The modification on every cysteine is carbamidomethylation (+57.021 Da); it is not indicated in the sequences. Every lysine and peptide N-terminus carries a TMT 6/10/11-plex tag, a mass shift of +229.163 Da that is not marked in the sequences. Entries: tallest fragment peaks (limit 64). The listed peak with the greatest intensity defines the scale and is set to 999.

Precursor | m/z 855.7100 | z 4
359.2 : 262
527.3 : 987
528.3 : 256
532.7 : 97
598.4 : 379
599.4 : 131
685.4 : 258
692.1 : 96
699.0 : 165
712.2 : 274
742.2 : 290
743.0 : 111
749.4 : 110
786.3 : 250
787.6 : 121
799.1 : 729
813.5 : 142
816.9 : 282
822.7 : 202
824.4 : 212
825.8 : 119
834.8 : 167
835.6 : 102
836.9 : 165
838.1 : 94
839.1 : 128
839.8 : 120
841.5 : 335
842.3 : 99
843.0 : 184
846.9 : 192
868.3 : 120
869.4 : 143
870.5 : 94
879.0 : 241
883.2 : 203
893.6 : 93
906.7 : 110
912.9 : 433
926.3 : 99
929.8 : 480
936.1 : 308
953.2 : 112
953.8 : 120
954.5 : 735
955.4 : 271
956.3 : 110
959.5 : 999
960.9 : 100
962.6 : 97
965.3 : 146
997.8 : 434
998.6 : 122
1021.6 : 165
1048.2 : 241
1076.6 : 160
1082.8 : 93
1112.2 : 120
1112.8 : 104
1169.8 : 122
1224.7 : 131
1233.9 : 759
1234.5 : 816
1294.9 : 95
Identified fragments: y(3) (359.2) | y(5) (527.3) | y(6) (598.4) | y(7) (685.4) | y(8) (786.3) | y(10) (954.5) | y(16)++ (749.4) | y(20)++ (912.9) | y(27)+++ (936.1) | b(6) (841.5) | b(11)++ (799.1) | b(13)++ (883.2) | b(17)++ (1048.2) | b(18)++ (1076.6) | b(19)++ (1112.2) | b(20)++ (1169.8) | b(21)++ (1233.9) | b(15)-H2O++ (953.2) | b(21)-H2O++ (1224.7) | b(16)++ or y(29)+++ (997.8) | y(5) iso1 (528.3) | y(6) iso1 (599.4) | b(6) iso1 (842.3) | y(10) iso1 (955.4)
Peptide: SLLAQVPADDKPASAATGADQPATSAPAPSR
Match probability: 99%
Modifications: only the fixed ones; Elemental formula: C141[13C]8H245N39[15N]2O50; Calculated monoisotopic mass: 3418.8098 Da; Matched intensity: 51%; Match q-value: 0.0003

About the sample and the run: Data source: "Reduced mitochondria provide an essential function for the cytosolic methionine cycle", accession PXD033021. Sample from Paratrimastix pyriformis. Sample details: material: cells; tmt channels: differential centrifugation subcellular fractions (LOPIT). Proteolysis was carried out with trypsin. Acquisition details: instrument Orbitrap Fusion, fragmentation CID. Expect fragment mass errors of up to 0.5 m/z.